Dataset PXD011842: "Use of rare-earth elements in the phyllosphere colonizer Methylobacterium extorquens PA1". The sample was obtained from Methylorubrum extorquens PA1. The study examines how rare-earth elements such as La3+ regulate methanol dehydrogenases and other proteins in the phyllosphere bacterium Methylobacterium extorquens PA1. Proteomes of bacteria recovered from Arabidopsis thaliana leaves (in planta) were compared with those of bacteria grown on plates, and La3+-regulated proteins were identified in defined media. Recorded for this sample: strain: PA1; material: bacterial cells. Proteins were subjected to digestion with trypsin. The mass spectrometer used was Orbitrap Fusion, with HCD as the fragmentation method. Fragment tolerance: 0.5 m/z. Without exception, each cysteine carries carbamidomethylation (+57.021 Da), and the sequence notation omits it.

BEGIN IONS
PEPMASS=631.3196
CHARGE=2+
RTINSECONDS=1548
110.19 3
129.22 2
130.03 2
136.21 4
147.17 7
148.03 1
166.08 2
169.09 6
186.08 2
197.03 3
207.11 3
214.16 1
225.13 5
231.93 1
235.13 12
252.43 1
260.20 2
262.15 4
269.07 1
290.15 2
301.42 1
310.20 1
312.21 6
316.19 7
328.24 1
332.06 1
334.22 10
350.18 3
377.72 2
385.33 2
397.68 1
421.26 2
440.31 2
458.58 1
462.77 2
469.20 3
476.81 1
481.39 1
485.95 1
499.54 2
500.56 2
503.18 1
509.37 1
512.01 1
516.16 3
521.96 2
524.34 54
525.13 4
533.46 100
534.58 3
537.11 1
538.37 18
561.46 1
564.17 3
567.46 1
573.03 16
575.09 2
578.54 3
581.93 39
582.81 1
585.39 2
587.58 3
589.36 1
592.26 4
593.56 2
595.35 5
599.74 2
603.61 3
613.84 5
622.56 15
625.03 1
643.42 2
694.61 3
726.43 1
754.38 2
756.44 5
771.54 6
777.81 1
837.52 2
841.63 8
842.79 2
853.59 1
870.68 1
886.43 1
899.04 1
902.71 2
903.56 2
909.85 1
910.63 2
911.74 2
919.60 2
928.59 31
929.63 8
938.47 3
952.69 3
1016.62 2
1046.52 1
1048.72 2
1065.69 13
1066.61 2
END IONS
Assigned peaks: 147.17 = y1; 595.35 = y5; 694.61 = y6; 841.63 = y7; 928.59 = y8; 1065.69 = y9; 533.46 = y9^2; 581.93 = y10^2; 334.22 = b3; 421.26 = b4; 952.69 = b9; 350.18 = y3-NH3; 910.63 = y8-H2O; 524.34 = y9-H2O^2; 573.03 = y10-H2O^2; 316.19 = b3-H2O; 169.09 = a2; 622.56 = prec-H2O^2; 110.19 = imm H; 136.21 = imm Y; 842.79 = y7 isotope; 929.63 = y8 isotope; 1066.61 = y9 isotope
Likeliest peptide: VPHSFVNNGYK, probability 0.99
Calculated monoisotopic mass: 1260.6251 Da; Precursor mass error: -0.4 ppm; Explained intensity: 64%; Measured neutral mass: 1260.625 Da; Order not fixed by the main ion series: N7-G9